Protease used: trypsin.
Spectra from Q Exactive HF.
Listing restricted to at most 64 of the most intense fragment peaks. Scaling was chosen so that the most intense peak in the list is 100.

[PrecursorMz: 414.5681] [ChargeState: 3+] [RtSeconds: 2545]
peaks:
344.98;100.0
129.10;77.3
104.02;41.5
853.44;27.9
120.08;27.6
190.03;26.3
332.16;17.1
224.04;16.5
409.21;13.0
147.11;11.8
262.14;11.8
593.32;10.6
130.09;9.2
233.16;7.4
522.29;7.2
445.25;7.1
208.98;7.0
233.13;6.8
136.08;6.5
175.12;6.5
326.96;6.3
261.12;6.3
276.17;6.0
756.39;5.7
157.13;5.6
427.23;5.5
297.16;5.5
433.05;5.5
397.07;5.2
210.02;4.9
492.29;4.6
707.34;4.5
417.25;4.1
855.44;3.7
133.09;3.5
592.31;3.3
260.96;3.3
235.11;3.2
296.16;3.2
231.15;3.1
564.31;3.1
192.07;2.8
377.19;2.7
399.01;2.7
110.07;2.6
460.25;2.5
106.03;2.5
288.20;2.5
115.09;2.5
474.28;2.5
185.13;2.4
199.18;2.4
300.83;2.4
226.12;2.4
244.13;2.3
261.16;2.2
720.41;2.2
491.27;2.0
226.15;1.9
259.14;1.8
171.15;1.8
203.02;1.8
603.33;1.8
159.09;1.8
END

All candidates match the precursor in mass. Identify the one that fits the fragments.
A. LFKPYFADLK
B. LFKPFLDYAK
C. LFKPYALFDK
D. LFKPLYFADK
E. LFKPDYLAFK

Answer: C
In terms of matched b and y ions, the counts are 8 for A, 6 for B, 13 for C, 7 for D and 6 for E.

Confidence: very strong, 99%
Marked peaks: 147.11 [y1] | 262.14 [y2] | 409.21 [y3] | 522.29 [y4] | 593.32 [y5] | 297.16 [y5^2] | 756.39 [y6] | 853.44 [y7] | 427.23 [y7^2] | 491.27 [y8^2] | 261.16 [b2] | 720.41 [b6] | 417.25 [b7^2] | 129.10 [y1-18] | 130.09 [y1-17] | 244.13 [y2-18] | 233.16 [a2] | 332.16 [int(PYA)] | 445.25 [int(PYAL)] | 460.25 [int(KPYA)] | 592.31 [int(PYALF)] | 707.34 [int(PYALFD)] | 120.08 [imm F] | 136.08 [imm Y]